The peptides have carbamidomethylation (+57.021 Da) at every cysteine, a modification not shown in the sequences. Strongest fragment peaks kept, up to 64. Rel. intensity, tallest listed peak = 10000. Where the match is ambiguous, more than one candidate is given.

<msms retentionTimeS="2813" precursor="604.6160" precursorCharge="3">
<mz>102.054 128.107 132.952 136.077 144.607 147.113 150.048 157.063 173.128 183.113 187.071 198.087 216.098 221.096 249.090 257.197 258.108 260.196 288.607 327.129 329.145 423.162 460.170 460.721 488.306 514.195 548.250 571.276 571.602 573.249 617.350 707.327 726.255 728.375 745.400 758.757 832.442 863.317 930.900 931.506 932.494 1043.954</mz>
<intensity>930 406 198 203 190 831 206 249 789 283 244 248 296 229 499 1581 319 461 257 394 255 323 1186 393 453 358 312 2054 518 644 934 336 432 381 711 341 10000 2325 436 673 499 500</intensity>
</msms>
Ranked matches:
  M[+15.9949]TGGSSGGETVSQEDIIK, probability 90%
Intensity explained: 63%
Cleavages seen: 8 of 17
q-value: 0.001
Protein: Male fertility factor kl5 (kl-5, Q5LJN5)
Organism: Drosophila melanogaster
Residues whose order the peaks leave open: M1-T2, G3-T10, D15-I16
Fragment assignments: imm(E) 102.054; y1 147.113; int GE 187.071; int SQ-H2O 198.087; int SQ 216.098; a2 221.096; b2 249.090; int QE 258.108; y2 260.196; int SQED 460.170; y4 488.306; y5 617.350; y6-NH3 728.375; y6 745.400; y7 832.442; b10-H2O 863.317; y8 931.506

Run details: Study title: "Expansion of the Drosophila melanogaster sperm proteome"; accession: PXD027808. Organism(s): Drosophila melanogaster. Sample conditions: strain: w1118; material: sperm from seminal vesicles; time: 7 days old; medium: cornmeal medium. The digest was prepared with trypsin. Measured on Q Exactive.